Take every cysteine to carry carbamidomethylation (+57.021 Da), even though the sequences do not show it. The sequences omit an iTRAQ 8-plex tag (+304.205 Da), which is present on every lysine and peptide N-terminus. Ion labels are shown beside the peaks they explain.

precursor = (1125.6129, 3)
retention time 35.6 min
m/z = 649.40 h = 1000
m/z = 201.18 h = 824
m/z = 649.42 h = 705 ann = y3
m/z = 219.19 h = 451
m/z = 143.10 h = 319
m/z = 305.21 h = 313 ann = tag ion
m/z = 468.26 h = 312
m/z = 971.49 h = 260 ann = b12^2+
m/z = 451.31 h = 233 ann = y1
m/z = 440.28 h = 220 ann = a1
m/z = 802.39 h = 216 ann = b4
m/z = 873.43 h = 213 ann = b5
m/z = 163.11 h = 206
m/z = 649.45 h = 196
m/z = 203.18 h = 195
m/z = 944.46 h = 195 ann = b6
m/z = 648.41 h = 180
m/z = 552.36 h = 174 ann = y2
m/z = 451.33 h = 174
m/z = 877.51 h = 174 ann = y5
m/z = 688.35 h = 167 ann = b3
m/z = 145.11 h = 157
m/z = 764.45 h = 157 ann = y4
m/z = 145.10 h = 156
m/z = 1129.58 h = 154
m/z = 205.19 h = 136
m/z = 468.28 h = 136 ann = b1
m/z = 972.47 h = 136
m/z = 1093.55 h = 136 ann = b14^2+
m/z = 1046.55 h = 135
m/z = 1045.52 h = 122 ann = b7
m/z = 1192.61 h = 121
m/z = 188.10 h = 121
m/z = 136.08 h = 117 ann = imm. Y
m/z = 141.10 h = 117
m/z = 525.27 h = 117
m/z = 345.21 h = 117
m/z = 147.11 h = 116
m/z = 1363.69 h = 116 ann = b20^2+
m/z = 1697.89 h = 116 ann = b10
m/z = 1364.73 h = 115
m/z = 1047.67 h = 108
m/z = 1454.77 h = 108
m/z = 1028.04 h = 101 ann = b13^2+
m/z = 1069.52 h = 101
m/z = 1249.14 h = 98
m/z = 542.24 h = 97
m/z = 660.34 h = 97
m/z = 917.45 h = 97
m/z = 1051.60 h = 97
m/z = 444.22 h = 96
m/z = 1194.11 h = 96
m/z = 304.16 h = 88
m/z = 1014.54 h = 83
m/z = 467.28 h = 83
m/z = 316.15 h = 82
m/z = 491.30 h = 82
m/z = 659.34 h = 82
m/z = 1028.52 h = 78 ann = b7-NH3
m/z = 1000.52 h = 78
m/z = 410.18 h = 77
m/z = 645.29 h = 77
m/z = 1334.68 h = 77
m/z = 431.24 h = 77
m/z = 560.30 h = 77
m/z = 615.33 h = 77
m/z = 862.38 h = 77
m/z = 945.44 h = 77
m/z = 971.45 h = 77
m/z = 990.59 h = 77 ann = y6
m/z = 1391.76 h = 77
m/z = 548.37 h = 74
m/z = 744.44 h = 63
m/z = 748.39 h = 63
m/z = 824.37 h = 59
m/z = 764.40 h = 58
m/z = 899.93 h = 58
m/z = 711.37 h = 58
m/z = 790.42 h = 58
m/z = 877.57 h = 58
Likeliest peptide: YGYNAATGKYEDLMAAGIIDPTK (very strong, 99%)
Mods: only the fixed ones | Chemical formula: C131[13C]21H240N35[15N]3O45S | Error: +5.1 ppm | Share of listed intensity explained: 32% | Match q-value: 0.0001 | Precursor neutral mass: 3373.817 Da | Residues the ladder does not order: G2-Y3, G8-Y10, E11-D12, A15-G17

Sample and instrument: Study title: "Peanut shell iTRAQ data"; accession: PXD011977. The sample is from Arachis hypogaea. The sample: run type: fraction series; material: shell; extract: high-pH reversed-phase peptide fraction; itraq channels: mixed treatment conditions. Proteins were cut into peptides with trypsin. Data acquired on TripleTOF 5600.